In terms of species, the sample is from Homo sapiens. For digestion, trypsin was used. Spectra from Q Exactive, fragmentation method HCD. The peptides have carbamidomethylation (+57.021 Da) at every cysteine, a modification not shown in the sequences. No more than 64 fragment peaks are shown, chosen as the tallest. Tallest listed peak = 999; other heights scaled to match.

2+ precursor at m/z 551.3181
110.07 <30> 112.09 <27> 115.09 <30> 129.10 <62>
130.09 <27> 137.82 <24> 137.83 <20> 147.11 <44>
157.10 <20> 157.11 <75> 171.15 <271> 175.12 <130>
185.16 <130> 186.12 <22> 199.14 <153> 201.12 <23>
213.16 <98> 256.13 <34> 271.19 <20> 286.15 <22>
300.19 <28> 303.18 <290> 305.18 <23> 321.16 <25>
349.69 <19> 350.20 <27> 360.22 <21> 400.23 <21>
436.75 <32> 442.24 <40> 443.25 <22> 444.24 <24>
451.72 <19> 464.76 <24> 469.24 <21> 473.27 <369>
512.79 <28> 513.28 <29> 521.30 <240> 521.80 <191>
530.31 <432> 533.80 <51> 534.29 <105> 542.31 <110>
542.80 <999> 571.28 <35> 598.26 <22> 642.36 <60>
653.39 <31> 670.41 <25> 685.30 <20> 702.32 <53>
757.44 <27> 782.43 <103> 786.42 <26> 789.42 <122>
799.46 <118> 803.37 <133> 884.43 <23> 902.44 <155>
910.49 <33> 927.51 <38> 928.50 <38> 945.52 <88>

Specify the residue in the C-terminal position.
Arginine, i.e. R.

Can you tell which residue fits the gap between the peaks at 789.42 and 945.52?
The residue matching the gap of 156.10 is arginine (R), residue mass 156.10.

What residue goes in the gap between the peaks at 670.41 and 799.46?
The residue mass of glutamate (E) is 129.04, which matches the gap of 129.05.

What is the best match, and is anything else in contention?
RRFPLEQR [firm, 99%]

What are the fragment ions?
175.12,y1
303.18,y2
642.36,y5
789.42,y6
945.52,y7
473.27,y7^2
670.41,b5
799.46,b6
400.23,b6^2
927.51,b7
157.11,y1-18
286.15,y2-17
928.50,y7-17
464.76,y7-17^2
443.25,b3-17
653.39,b5-17
782.43,b6-17
910.49,b7-17
542.31,prec-18^2
542.80,prec-17^2
112.09,imm R-17

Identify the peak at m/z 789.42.
Identity of m/z 789.42: y6 - the last 6 residues (FPLEQR), charge 1+.